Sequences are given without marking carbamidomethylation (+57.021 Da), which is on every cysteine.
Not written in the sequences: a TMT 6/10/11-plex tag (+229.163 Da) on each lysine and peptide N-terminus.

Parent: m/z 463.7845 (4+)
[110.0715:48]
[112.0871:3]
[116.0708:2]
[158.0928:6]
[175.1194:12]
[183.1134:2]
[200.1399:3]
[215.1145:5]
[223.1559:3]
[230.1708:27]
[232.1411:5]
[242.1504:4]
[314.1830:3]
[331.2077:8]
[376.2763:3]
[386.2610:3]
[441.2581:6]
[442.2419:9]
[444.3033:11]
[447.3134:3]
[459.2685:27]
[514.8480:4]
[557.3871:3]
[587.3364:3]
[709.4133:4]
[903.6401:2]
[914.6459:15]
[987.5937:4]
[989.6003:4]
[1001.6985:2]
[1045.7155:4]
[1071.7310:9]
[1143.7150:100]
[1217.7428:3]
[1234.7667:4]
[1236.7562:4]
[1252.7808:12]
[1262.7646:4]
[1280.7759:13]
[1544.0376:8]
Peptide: TLLKNDHIQVGR (99%)
Modifications: only the fixed ones
Formula: C76[13C]8H144N22[15N]2O22
Calculated monoisotopic mass: 1851.1096 Da
Precursor error: -0.4 ppm
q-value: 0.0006
Order taken from the database: T1-L2
Peak labels: 1143.7150: b6, 110.0715: imm H, 230.1708: intact tag, 459.2685: y4, 914.6459: b4, 1280.7759: b7, 1252.7808: a7, 175.1194: y1, 444.3033: b2, 442.2419: y4-NH3, 331.2077: y3, 158.0928: y1-NH3, 441.2581: y4-H2O, 232.1411: y2, 215.1145: y2-NH3, 1262.7646: b7-H2O, 514.8480: b5^2+, 709.4133: y6, 242.1504: internal IQ, 557.3871: b3, 587.3364: internal KND, 314.1830: y3-NH3, 112.0871: imm R-NH3

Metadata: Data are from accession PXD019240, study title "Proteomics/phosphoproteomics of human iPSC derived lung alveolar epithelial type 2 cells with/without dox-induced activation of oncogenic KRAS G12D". The material is from Homo sapiens. Recorded for this sample: strain: iPSC line with NKX2-1 GFP and SFTPC tdTomato reporters; material: iPSC-derived alveolar epithelial type 2 cells; genotype: doxycycline-inducible KRAS G12D in AAVS1; extract: whole proteome; tmt mix: doxycycline vs vehicle. The digestion used trypsin. Acquisition instrument: Q Exactive HF-X. Note that fragments of known charge are reported as if singly charged.